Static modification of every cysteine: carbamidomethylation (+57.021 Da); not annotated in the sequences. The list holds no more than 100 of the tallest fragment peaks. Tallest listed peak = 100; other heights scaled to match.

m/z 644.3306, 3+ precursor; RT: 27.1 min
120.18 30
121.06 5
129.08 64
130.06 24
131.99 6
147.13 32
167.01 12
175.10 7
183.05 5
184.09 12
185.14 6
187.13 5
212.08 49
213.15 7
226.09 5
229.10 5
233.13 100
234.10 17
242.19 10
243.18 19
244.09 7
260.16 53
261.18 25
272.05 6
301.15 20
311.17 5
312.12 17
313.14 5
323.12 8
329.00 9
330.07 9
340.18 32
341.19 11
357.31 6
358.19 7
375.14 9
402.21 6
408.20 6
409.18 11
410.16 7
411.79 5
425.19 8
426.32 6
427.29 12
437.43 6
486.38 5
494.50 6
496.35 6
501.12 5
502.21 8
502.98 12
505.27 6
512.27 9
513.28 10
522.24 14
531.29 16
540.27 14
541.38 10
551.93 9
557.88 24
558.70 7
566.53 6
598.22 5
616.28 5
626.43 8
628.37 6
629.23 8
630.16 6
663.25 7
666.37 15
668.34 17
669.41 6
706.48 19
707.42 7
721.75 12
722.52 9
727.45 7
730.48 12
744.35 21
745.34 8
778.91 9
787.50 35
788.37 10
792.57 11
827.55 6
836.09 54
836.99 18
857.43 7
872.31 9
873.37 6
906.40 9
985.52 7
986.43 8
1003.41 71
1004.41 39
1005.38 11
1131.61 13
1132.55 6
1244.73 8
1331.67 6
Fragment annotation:
m/z 147.13: y1 +K
m/z 260.16: y2 +L
m/z 375.14: y3 +D
m/z 663.25: y5 +CQ
m/z 792.57: y6 +E
m/z 906.40: y7 +N
m/z 1003.41: y8 +P
m/z 502.21: y8(2+)
m/z 1131.61: y9 +K
m/z 566.53: y9(2+)
m/z 1244.73: y10 +L
m/z 1331.67: y11 +S
m/z 666.37: y11(2+)
m/z 730.48: y12(2+) +Q
m/z 787.50: y13(2+) +N
m/z 836.09: y14(2+) +P
m/z 513.28: b9(2+)
m/z 129.08: y1-H2O
m/z 242.19: y2-H2O
m/z 986.43: y8-NH3
m/z 340.18: b3-H2O
m/z 233.13: a2
m/z 330.07: a3
m/z 243.18: b2-H2O or y2-NH3
m/z 120.18: immonium F
m/z 1004.41: y8 isotope
m/z 1132.55: y9 isotope
Leading candidate: FIPNQSLKPNECQDLK [99%]
Formula: C84H135N23O27S | Precursor mass error: +4.2 ppm | Explained intensity: 48% | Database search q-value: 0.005 | Order not shown by the fragments: F1-I2, C12-Q13

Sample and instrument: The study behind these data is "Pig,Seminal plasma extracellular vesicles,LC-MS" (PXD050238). The specimen is from Sus scrofa domesticus. Sample details: strain: Yorkshire; material: seminal plasma extracellular vesicles; extract: ultracentrifugation-isolated vesicles, urea lysis, FASP trypsin digest. Protease: trypsin. Instrument = Orbitrap Fusion; fragmentation = HCD. Low-resolution MS/MS; allow 0.5 m/z on fragment masses.